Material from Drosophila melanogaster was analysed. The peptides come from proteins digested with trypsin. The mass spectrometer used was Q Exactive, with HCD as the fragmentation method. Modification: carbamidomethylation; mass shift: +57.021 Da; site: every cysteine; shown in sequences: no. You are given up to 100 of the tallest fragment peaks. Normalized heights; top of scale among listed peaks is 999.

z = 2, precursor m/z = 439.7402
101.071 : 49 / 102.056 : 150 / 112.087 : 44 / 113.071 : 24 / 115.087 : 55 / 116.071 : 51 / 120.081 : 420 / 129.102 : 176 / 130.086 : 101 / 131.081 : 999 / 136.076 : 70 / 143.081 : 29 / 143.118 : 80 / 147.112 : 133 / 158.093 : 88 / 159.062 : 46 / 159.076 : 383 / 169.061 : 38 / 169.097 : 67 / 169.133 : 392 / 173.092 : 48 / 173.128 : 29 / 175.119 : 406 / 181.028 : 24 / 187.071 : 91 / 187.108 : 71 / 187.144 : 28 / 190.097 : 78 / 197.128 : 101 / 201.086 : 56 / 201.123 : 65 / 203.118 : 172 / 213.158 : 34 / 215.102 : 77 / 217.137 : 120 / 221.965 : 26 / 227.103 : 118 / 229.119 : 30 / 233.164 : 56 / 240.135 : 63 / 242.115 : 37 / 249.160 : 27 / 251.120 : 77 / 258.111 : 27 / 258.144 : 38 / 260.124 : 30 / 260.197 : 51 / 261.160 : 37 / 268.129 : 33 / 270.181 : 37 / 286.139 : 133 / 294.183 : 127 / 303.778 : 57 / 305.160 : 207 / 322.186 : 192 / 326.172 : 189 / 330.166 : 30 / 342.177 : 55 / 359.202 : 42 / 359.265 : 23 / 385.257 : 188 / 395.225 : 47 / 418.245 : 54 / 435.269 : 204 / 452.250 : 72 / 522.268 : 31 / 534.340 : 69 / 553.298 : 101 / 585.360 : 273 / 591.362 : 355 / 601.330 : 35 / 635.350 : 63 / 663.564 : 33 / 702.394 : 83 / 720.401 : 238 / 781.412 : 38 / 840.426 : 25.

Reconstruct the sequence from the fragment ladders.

Neutral mass 877.466 Da (precursor m/z 439.7402, 2+).

With water plus a proton (19.018) as the starting point, the y ladder from the C-terminus reads:
y1 175.119: +156.101 = R
y2 322.186: +147.067 = F
y3 435.269: +113.083 = L/I
y4 534.340: +99.071 = V
y5 591.362: +57.022 = G
y6 720.401: +129.039 = E
The last y ion falls 158.07 short of MH+, which corresponds to possibly A + S, or G + T (order not shown)

Putting the steps together: [158.07 Da]EGVLFR. This is not a full sequence. Each L may be isoleucine.

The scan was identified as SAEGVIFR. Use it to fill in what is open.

- SA: calculated 158.069, observed 158.07
The peptide's calculated mass is 877.466 Da.

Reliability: 0.99
Annotation: 175.119 = y1 | 322.186 = y2 | 435.269 = y3 | 534.340 = y4 | 591.362 = y5 | 720.401 = y6 | 159.076 = b2 | 158.093 = y1-NH3 | 305.160 = y2-NH3 | 418.245 = y3-NH3 | 702.394 = y6-H2O | 131.081 = a2 | 260.124 = a3 | 169.061 = int EG-H2O | 173.092 = int AE-CO | 187.071 = int EG | 201.086 = int AE | 213.158 = int VI | 233.164 = int IF-CO | 261.160 = int IF | 268.129 = int EGV-H2O | 270.181 = int GVI | 286.139 = int EGV | 102.056 = immonium E | 112.087 = immonium R-NH3 | 120.081 = immonium F